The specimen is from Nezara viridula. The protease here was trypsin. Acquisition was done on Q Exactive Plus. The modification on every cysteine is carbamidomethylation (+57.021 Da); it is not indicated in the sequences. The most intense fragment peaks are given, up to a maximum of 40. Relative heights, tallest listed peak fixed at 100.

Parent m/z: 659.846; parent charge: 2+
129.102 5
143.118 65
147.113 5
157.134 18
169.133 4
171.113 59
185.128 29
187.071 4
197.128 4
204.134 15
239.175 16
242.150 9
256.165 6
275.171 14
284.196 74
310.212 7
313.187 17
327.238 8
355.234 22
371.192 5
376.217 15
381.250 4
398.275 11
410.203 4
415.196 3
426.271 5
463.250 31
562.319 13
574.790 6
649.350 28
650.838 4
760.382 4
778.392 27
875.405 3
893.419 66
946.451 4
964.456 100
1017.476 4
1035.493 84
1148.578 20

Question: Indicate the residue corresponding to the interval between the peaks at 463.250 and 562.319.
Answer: Gap of 99.069 observed, consistent with residue mass 99.068 for valine (V).

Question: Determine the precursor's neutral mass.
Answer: Subtract 1.00728 from the m/z and multiply the result by 2: 1317.677 Da.

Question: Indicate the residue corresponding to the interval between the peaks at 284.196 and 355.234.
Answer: That is a gap of 71.038, so it matches alanine (A) (residue mass 71.037).

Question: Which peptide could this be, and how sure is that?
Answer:
  GILAADESVSTAGK (confidence 0.99)

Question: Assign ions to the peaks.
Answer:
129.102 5 y(1)-18
143.118 65 a(2)
147.113 5 y(1)
157.134 18 int LA-28
169.133 4 ?
171.113 59 b(2)
185.128 29 int LA
187.071 4 int AD
197.128 4 ?
204.134 15 y(2)
239.175 16 ?
242.150 9 ?
256.165 6 int LAA
275.171 14 y(3)
284.196 74 b(3)
310.212 7 ?
313.187 17 ?
327.238 8 a(4)
355.234 22 b(4)
371.192 5 int LAAD
376.217 15 y(4)
381.250 4 ?
398.275 11 a(5)
410.203 4 ?
415.196 3 ?
426.271 5 b(5)
463.250 31 y(5)
562.319 13 y(6)
574.790 6 y(12)^2+
649.350 28 y(7)
650.838 4 prec-18^2+
760.382 4 y(8)-18
778.392 27 y(8)
875.405 3 y(9)-18
893.419 66 y(9)
946.451 4 y(10)-18
964.456 100 y(10)
1017.476 4 y(11)-18
1035.493 84 y(11)
1148.578 20 y(12)